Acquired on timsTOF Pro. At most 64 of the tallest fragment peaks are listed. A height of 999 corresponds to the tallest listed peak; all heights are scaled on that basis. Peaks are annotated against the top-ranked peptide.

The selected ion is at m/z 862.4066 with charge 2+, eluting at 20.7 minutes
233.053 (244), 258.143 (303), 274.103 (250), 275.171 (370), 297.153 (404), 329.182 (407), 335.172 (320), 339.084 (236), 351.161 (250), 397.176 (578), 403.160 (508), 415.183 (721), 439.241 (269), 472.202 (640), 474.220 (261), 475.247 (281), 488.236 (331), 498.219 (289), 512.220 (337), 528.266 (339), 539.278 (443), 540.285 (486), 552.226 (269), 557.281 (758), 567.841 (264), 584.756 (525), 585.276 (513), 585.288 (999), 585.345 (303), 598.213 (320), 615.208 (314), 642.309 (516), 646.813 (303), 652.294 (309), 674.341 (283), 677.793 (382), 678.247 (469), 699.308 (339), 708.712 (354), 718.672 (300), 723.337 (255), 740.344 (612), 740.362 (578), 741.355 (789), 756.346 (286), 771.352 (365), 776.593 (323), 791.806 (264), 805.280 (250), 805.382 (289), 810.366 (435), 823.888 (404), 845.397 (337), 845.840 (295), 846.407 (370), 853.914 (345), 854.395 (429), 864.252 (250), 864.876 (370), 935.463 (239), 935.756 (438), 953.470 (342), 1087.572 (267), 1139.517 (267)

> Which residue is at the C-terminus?
K, that is, lysine.

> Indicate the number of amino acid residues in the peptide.
The peptide is 16 residues long.

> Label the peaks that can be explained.
a3 at 258.143, int(SEG) at 274.103, y2 at 275.171, b4-H2O at 397.176, b4 at 415.183, b5 at 472.202, y4 at 539.278, b6 at 585.288, b7 at 642.309, y12-NH3(2+) at 646.813, y6-NH3 at 723.337, y6 at 740.362, b8 at 771.352, y8-H2O at 935.463, y8 at 953.470

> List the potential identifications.
PTSEGIGENVSNYTQK
Assignment confidence: 0.99
Lower-ranked matches: none in contention

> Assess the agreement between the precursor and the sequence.
The error is -4.3 ppm, given a calculated m/z of 862.4103.

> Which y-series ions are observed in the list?
y2, y4, y6 and y8.

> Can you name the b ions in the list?
b4, b5, b6, b7 and b8.

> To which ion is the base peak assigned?
The ion b6 accounts for m/z 585.288: the first 6 residues (PTSEGI), charge 1+.